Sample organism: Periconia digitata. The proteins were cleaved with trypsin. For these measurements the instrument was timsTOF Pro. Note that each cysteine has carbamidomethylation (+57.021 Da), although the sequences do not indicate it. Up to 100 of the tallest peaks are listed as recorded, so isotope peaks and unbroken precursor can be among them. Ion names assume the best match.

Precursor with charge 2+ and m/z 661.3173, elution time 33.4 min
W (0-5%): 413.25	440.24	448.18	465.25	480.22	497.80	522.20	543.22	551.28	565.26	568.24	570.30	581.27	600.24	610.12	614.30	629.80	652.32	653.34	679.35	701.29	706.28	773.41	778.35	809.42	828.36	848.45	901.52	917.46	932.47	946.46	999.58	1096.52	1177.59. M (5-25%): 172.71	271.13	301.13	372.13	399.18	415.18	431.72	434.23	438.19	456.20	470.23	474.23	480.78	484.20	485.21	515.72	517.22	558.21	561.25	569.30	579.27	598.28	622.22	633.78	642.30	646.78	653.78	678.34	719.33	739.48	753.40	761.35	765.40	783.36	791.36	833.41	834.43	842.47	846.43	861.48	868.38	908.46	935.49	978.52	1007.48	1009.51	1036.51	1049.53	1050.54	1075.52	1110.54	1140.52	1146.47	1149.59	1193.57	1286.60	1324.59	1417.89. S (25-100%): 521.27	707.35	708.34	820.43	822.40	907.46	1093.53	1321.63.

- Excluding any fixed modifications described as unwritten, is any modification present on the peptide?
  No, there is none to report.

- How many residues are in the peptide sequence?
  11 residues in total.

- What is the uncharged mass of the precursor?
  In daltons, 1320.620, from (m/z − 1.00728) × 2.

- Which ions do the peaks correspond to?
  521.27	y4
707.35	y5 +W
820.43	y6 +I
907.46	y7 +S
1036.51	y8 +E
1093.53	y9 +G
415.18	b4
1075.52	y9-H2O
484.20	b5-H2O
783.36	b7-H2O
652.32	p-H2O^2
1321.63	p
474.23	SIWS internal
708.34	y5 13C
908.46	y7 13C

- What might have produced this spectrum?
  EVGESIWSWTK - 99%

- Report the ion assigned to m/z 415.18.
  Identity of m/z 415.18: b4 - the first 4 residues (EVGE), charge 1+.

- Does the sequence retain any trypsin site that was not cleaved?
  There are none.

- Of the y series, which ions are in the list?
  y4, y5, y6, y7, y8 and y9.